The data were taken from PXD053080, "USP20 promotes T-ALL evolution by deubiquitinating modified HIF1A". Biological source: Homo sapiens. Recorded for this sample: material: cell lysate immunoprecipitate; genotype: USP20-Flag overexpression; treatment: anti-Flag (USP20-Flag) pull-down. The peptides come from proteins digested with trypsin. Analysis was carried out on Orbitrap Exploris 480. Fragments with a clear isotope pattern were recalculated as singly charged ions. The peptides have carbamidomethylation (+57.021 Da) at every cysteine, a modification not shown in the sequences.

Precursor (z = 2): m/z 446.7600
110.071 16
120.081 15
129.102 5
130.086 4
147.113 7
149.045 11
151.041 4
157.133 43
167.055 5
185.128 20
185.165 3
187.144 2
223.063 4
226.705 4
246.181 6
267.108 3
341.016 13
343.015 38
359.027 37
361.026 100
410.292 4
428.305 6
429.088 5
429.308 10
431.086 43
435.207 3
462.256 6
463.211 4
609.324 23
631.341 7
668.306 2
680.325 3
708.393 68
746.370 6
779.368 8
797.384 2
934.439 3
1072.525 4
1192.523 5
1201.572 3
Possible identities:
#1 AIVFTDVK - 0.99
Mods: none | Molecular formula: C42H69N9O12 | Monoisotopic mass: 891.5066 Da | Error: -1.3 ppm | Cleavages seen: 5 of 7 | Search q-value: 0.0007 | Neutral mass: 891.505 Da | Order not shown by the fragments: A1-I2, T5-D6
Identified fragments:
mz,ion
708.393,y6
157.133,a2
609.324,y5
185.128,b2
120.081,F immonium
147.113,y1
246.181,y2
462.256,y4
129.102,y1-18
130.086,y1-17